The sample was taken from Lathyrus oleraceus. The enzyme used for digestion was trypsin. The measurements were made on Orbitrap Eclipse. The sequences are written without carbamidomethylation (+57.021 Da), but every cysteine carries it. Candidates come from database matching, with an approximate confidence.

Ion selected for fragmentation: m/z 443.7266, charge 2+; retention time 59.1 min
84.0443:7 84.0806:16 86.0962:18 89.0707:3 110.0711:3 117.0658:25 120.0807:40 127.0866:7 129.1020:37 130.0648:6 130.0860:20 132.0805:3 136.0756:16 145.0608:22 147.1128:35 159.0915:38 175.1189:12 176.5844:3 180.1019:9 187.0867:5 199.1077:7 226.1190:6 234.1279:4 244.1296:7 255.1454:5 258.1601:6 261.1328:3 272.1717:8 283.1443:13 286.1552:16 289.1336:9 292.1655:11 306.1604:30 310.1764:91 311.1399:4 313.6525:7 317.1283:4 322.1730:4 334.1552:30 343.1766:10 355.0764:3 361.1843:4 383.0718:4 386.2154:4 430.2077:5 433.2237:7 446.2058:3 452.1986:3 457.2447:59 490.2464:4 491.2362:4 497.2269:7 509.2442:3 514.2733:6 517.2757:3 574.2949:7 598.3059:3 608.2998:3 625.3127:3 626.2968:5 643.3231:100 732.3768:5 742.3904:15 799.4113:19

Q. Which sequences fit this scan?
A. SGVWFYK 0.99

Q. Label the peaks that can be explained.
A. 84.08 (imm. K-17) | 117.07 (a2) | 120.08 (imm. F) | 129.10 (y1-18) | 130.09 (y1-17) | 136.08 (imm. Y) | 145.06 (b2) | 147.11 (y1) | 159.09 (imm. W) | 226.12 (b3-18) | 244.13 (b3) | 258.16 (int. VW-28) | 283.14 (int. FY-28) | 286.16 (int. VW) | 292.17 (y2-18) | 306.16 (int. WF-28) | 310.18 (y2) | 311.14 (int. FY) | 313.65 (y4-17^2) | 334.16 (int. WF) | 343.18 (int. GVW) | 430.21 (b4) | 433.22 (int. VWF) | 457.24 (y3) | 490.25 (int. GVWF) | 625.31 (y4-18) | 626.30 (y4-17) | 643.32 (y4) | 742.39 (y5) | 799.41 (y6)